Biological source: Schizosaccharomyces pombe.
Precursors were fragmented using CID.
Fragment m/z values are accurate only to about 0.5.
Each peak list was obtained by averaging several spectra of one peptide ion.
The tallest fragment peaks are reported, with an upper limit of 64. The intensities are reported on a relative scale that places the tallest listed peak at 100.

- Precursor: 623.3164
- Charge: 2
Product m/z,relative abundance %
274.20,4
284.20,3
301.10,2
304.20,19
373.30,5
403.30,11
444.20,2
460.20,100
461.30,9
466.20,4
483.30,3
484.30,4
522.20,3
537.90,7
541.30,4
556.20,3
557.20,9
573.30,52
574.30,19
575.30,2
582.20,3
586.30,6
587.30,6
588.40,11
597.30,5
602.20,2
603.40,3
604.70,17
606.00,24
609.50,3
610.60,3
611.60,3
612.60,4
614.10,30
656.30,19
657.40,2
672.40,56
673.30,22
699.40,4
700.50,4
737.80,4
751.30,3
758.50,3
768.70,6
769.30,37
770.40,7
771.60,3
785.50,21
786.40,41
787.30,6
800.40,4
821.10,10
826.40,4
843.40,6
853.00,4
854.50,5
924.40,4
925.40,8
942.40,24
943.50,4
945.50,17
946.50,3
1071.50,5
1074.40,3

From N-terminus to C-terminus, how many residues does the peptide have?
It contains 11 residues.

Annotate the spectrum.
{"460.20": "y4", "672.40": "y6", "573.30": "y5", "786.40": "b7", "769.30": "b7-NH3", "614.10": "prec-H2O++", "942.40": "b9", "673.30": "b6", "785.50": "y7", "656.30": "b6-NH3", "304.20": "y2", "945.50": "y8", "403.30": "y3", "557.20": "b5-NH3", "461.30": "y4 isotope", "925.40": "b9-NH3", "770.40": "b7-NH3 isotope", "787.30": "b7 isotope", "843.40": "b8", "1071.50": "b10", "943.50": "b9 isotope", "826.40": "b8-NH3", "924.40": "b9-H2O", "946.50": "y8 isotope", "284.20": "b3-NH3", "556.20": "b5-H2O", "657.40": "b6-NH3 isotope", "301.10": "b3", "444.20": "b4-NH3"}

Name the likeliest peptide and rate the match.
GNEC(+57.02)IVIGVER (confident)

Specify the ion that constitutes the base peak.
For m/z 460.20, the assignment is y4: the last 4 residues (GVER), charge 1+.

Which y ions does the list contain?
y2, y3, y4, y5, y6, y7 and y8.